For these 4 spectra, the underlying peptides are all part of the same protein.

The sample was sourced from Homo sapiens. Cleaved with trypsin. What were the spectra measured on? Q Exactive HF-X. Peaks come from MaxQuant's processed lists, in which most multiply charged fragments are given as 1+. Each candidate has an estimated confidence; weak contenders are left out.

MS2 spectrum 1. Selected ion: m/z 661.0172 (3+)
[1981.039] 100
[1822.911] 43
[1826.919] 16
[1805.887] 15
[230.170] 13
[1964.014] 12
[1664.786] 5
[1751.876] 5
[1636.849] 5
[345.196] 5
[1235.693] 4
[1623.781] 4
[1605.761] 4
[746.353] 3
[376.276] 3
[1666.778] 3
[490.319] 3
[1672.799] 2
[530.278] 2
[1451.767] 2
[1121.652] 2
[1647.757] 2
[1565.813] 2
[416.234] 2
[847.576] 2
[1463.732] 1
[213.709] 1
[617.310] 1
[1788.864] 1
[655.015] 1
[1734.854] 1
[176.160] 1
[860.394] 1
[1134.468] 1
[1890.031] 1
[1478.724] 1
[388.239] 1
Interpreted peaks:
- intact tag, 230.170
- b1, 345.196
- y1, 376.276
- a2, 388.239
- b2, 416.234
- y2, 490.319
- b3, 530.278
- b4, 617.310
- prec-18(3+), 655.015
- b5, 746.353
- y3, 847.576
- b6, 860.394
- y5, 1121.652
- b8, 1134.468
- y6, 1235.693
- y8, 1451.767
- y9, 1565.813
- b10, 1605.761
- y10, 1636.849
- prec, 1981.039
Putative peptide: (+229.16)-DANSENC(+57.02)NK(+229.16)NK(+229.16) - 0.99

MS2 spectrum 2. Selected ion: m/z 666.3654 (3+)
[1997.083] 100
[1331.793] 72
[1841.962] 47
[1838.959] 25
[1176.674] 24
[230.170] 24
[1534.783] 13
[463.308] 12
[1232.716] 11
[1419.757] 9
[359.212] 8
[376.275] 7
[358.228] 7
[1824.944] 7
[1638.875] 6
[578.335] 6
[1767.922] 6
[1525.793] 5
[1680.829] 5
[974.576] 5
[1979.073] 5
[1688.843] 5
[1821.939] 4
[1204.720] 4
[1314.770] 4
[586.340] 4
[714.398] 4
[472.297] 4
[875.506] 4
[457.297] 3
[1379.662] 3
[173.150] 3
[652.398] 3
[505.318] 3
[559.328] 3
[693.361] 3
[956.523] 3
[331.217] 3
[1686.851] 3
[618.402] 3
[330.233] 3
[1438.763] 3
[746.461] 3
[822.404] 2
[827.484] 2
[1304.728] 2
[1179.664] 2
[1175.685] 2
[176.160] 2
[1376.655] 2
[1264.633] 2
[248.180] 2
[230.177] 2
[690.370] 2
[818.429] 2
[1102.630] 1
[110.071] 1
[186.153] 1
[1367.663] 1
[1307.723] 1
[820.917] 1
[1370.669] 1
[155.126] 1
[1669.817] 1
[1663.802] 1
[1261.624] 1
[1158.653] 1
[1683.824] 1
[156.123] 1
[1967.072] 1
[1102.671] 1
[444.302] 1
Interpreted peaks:
- intact tag, 230.170
- a1, 331.217
- b1, 359.212
- y1, 376.275
- a2, 444.302
- y2, 463.308
- b2, 472.297
- b3, 559.328
- y3, 578.335
- b4, 690.370
- y4, 693.361
- b5, 818.429
- y5, 822.404
- b6-17, 1158.653
- b6, 1175.685
- y6, 1179.664
- b7, 1304.728
- y7, 1307.723
- b8, 1419.757
- y8, 1438.763
- y9, 1525.793
- b9, 1534.783
- y10, 1638.875
- prec, 1997.083
Putative peptide: (+229.16)-EISMQK(+229.16)EDDSK(+229.16) - 0.99

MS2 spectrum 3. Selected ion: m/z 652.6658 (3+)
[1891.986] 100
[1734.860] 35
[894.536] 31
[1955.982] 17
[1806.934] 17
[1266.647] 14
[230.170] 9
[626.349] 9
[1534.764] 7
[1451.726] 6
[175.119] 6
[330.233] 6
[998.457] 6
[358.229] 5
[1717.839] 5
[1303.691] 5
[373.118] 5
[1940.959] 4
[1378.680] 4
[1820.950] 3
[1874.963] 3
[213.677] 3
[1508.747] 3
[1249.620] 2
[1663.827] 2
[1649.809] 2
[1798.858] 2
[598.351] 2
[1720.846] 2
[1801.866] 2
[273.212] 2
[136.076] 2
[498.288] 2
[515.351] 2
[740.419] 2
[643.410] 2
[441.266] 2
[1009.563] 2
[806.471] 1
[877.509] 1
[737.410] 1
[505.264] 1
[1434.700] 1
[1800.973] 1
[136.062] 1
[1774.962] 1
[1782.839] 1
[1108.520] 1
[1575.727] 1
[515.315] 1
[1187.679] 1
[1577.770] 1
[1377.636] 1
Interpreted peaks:
- Y immonium, 136.076
- y1, 175.119
- intact tag, 230.170
- a1, 330.233
- b1, 358.229
- int PC(+57.02)D, 373.118
- b2-64, 441.266
- b3-64, 498.288
- b2, 505.264
- y2-17, 515.351
- b4-64, 626.349
- y3-17, 643.410
- y4-17, 806.471
- y5-17, 877.509
- y5, 894.536
- b7-64, 998.457
- y6, 1009.563
- y8-17, 1249.620
- y8, 1266.647
- y10-17, 1434.700
- y10, 1451.726
- y11-64, 1534.764
- prec, 1955.982
Putative peptide: (+229.16)-QM(+15.99)GQPC(+57.02)DAYQK(+229.16)R - 0.99

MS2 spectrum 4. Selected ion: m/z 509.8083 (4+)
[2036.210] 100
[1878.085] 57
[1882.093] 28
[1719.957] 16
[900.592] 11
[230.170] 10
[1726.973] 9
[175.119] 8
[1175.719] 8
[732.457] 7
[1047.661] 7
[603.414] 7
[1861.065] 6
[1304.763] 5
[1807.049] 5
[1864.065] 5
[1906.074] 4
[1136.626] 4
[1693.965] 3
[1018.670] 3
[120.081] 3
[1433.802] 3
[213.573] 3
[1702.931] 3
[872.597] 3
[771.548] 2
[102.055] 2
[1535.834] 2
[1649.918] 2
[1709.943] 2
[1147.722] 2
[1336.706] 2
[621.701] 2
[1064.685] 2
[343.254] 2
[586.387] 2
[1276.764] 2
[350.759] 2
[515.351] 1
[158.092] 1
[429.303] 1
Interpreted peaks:
- E immonium, 102.055
- F immonium, 120.081
- y1-17, 158.092
- y1, 175.119
- intact tag, 230.170
- b1, 343.254
- b2(2+), 350.759
- y2-17, 515.351
- y3-17, 586.387
- y3, 603.414
- y4, 732.457
- b3, 771.548
- a4, 872.597
- b4, 900.592
- b5, 1047.661
- y7, 1136.626
- a6, 1147.722
- b6, 1175.719
- a7, 1276.764
- b7, 1304.763
- y9, 1336.706
- b8, 1433.802
- y10, 1693.965
- prec, 2036.210
Putative peptide: (+229.16)-LK(+229.16)AEFQEEAK(+229.16)R - 0.99

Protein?
Desmoplakin (DSP, P15924).